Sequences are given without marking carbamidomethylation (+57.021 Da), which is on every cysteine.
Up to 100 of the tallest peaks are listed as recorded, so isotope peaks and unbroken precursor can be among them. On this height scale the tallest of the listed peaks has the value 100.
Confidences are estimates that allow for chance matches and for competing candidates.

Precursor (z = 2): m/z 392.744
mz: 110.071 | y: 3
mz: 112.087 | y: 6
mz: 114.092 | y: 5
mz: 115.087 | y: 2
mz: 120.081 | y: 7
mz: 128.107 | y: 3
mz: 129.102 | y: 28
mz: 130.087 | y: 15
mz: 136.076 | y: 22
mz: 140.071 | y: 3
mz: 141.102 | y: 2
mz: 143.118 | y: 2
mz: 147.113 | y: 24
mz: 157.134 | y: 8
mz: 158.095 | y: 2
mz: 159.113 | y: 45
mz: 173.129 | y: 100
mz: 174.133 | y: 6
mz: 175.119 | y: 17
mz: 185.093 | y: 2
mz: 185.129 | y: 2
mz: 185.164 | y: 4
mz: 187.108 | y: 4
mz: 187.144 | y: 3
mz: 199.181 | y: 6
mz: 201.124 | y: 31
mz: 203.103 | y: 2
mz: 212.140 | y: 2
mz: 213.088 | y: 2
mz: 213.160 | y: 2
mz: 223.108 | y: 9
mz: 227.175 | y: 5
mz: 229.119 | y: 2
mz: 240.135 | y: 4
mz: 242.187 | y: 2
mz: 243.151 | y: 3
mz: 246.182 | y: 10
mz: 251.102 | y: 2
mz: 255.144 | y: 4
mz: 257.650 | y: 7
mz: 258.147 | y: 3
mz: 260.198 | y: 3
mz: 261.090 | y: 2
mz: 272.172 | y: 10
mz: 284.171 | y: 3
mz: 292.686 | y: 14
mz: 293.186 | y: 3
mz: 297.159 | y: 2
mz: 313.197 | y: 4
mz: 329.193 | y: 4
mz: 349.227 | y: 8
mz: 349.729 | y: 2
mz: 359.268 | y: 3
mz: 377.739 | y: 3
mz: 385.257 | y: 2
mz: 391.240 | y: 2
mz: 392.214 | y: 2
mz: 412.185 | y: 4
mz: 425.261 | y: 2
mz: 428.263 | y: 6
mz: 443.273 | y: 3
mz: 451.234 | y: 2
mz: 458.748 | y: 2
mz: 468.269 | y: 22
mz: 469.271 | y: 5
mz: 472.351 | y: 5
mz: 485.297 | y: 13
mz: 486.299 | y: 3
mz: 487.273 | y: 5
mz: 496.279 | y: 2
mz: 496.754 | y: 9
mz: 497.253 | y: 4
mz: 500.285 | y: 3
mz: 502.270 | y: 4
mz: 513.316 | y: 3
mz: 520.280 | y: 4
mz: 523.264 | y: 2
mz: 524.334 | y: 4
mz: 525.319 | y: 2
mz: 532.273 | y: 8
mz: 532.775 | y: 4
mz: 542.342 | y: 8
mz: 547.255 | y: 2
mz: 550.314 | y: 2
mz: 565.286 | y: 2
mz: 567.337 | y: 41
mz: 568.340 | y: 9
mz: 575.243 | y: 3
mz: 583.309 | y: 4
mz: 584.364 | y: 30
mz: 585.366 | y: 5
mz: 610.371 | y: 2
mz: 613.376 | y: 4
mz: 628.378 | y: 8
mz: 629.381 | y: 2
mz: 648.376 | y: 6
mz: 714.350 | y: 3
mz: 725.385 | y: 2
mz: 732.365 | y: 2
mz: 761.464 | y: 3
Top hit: LVSGRPR
Conf.: 0.80
Next best: another sequence or form - 0.20
Peak labels: 112.087: immonium R-NH3 | 158.095: y1-NH3 | 175.119: y1 | 185.164: a2 | 213.160: b2 | 243.151: y4++ | 255.144: y2-NH3 | 272.172: y2 | 468.269: y4-NH3 | 469.271: y4-NH3 13C | 485.297: y4 | 486.299: y4 13C | 513.316: b5 | 610.371: b6

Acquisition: Organism of origin: Homo sapiens. Experimental condition: material: integrin adhesion complexes from keratinocytes; time: 72 h culture; extract: DTBP-crosslinked integrin adhesion complex isolation, in-gel trypsin digestion. Digestion: trypsin. Spectrometer: Q Exactive HF.